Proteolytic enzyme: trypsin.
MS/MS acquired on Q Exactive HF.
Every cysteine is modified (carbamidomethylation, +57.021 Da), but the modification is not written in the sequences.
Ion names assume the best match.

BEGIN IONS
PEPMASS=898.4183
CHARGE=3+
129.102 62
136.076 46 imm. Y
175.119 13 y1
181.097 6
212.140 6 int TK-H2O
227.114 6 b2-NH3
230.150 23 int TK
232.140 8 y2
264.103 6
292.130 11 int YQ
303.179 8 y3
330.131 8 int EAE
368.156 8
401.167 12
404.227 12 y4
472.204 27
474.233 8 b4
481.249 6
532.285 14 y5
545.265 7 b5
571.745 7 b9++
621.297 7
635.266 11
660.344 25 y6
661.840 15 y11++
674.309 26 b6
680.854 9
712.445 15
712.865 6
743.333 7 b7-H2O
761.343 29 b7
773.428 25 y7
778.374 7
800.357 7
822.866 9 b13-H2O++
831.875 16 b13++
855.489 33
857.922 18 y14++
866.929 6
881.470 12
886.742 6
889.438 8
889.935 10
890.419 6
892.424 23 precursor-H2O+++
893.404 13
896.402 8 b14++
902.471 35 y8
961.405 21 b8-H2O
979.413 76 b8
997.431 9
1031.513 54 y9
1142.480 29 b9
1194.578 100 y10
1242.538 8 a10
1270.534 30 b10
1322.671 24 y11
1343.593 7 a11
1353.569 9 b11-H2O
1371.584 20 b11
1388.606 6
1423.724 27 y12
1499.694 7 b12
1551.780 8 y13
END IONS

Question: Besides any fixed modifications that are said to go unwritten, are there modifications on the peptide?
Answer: Yes, the peptide has dioxidation on W8.

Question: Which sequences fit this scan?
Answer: {"SRTEAESW(+31.99)YQTKYEELQQTAGR": "90%"}